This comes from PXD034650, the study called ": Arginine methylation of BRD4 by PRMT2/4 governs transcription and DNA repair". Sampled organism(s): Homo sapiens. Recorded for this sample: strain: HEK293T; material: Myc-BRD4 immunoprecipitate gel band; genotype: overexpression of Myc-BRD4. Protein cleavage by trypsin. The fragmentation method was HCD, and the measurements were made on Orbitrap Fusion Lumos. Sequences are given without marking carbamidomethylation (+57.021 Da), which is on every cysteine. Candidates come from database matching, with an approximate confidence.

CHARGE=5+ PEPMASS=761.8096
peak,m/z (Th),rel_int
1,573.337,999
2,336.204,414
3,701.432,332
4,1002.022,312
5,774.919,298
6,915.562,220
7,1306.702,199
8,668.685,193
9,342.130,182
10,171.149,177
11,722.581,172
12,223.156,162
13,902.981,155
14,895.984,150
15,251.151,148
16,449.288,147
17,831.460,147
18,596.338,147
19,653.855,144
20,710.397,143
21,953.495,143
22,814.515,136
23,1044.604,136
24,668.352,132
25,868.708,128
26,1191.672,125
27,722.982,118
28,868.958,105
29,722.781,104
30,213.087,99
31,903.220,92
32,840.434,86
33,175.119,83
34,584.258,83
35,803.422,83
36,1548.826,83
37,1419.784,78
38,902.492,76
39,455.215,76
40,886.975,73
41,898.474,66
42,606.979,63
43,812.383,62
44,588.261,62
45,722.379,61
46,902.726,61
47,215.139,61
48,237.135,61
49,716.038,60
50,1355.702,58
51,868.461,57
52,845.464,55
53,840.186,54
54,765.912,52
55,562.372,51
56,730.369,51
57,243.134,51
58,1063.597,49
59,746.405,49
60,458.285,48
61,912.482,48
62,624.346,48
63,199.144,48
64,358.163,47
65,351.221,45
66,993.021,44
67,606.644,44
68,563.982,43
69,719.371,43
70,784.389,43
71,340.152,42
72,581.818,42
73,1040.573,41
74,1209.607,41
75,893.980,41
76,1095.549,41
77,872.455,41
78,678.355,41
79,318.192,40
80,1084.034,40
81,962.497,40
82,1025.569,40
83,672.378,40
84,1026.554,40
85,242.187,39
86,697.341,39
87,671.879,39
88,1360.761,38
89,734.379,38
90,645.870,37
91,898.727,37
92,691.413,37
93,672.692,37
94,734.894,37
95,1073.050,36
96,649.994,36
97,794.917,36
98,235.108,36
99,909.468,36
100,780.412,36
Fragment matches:
171.149  a2
175.119  y1
199.144  b2
213.087  int PD
215.139  int TL
223.156  int HI-CO
237.135  int VH
242.187  int LK
243.134  int EI
251.151  int HI
318.192  b3-H2O
336.204  b3
340.152  int DEI-H2O
342.130  int PDE
351.221  y6 2+
358.163  int DEI
449.288  b4
455.215  int PDEI
458.285  y8 2+
562.372  b5
573.337  y5
584.258  int PDEIE
596.338  y10 2+
653.855  y11 2+
668.352  y17 3+
668.685  y17 3+ iso1
671.879  b12-NH3 2+
672.378  b12-NH3 2+ iso1
697.341  int PDEIEI
701.432  y6
710.397  y12 2+
765.912  y13-H2O 2+
774.919  y13 2+
814.515  y7
831.460  y14 2+
886.975  y15-H2O 2+
895.984  y15 2+
915.562  y8
953.495  y16 2+
993.021  y17-H2O 2+
1002.022  y17 2+
1044.604  y9
1191.672  y10
1306.702  y11
1419.784  y12
1548.826  y13
First choice: VVHIIQSREPSLKNSNPDEIEIDFETLKPSTLR
How sure: very high
Calculated mass: 3804.0058 Da | Precursor error: +1.5 ppm | Explained intensity: 68% | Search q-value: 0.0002 | Taxon: Homo sapiens | Order not fixed by the main ion series: Q6-N16, P29-L32